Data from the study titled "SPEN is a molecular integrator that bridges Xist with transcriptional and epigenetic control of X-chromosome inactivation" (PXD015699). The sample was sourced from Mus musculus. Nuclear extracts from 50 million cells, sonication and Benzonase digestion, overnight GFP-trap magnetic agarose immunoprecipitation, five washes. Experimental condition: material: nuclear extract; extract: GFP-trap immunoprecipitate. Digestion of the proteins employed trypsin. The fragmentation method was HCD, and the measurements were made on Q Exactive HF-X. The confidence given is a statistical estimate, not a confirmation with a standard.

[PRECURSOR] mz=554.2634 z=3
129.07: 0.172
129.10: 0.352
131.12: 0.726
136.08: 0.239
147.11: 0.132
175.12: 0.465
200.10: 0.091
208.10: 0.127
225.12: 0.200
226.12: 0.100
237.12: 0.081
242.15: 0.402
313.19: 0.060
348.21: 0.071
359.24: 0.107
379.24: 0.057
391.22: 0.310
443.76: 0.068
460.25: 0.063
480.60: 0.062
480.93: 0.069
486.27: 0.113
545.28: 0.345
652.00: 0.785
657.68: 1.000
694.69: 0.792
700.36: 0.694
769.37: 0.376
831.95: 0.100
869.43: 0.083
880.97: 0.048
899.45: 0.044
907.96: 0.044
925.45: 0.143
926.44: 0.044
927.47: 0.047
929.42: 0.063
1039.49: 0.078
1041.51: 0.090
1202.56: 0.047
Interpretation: AGQTTYNGVTDCFRK (prob. 90%)
Chemical formula: C70H109N21O24S
Calculated monoisotopic mass: 1659.7675 Da
Mass error: +0.5 ppm
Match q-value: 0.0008
Protein's organism: Mus musculus
Measured neutral mass: 1659.768 Da
Order taken from the database: A1-G2, Q3-T5, G8-V9, T10-R14
Ion assignments: b2 = 129.07; y1-H2O = 129.10; immonium Y = 136.08; y1 = 147.11; y6 = 769.37; y8 = 925.45; y9 = 1039.49; y10 = 1202.56